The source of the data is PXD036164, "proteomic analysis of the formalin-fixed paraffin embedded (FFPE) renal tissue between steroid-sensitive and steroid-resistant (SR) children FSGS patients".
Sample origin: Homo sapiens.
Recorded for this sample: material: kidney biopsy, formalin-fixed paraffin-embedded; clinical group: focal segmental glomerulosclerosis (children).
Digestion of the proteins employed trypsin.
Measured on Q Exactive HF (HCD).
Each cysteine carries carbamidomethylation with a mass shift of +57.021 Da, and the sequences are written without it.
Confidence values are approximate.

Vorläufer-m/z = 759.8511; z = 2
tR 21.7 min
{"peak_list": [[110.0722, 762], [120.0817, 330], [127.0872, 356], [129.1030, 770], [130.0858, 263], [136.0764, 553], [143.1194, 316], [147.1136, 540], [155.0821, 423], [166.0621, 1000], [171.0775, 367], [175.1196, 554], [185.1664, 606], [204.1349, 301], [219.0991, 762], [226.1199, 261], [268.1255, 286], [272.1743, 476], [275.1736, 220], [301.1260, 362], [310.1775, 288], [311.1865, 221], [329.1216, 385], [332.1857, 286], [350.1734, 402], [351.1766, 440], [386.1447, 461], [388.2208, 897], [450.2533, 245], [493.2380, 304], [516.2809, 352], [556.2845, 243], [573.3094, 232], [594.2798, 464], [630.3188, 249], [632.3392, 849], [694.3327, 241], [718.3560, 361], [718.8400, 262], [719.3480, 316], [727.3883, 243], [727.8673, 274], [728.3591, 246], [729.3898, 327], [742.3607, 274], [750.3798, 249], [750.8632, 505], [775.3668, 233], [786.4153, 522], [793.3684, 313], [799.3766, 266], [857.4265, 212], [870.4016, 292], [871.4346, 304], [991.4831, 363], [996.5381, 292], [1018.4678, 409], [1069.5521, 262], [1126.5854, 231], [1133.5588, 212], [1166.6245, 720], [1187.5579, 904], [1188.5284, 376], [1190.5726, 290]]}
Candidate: [Formyl]-HYGPGWVSM[Oxidation]ANAGK, 70%; or [Formyl]-HYGP[Oxidation]GWVSMANAGK, 15%; or anything else, 15%
Too few site-determining ions to place the modification firmly.
Source protein: Peptidyl-prolyl cis-trans isomerase B (PPIB, P23284)
Peak labels (first sequence): 147.1136 y1, 204.1349 y2, 275.1736 y3, 694.3327 y7, 1133.5588 y11, 1190.5726 y12, 166.0621 b1, 329.1216 b2, 386.1447 b3, 129.1030 y1-H2O, 130.0858 y1-NH3, 729.3898 y8-CH4SO, 775.3668 y8-H2O, 1018.4678 y10-H2O, 1069.5521 y11-CH4SO, 301.1260 a2, 110.0722 H immonium, 136.0764 Y immonium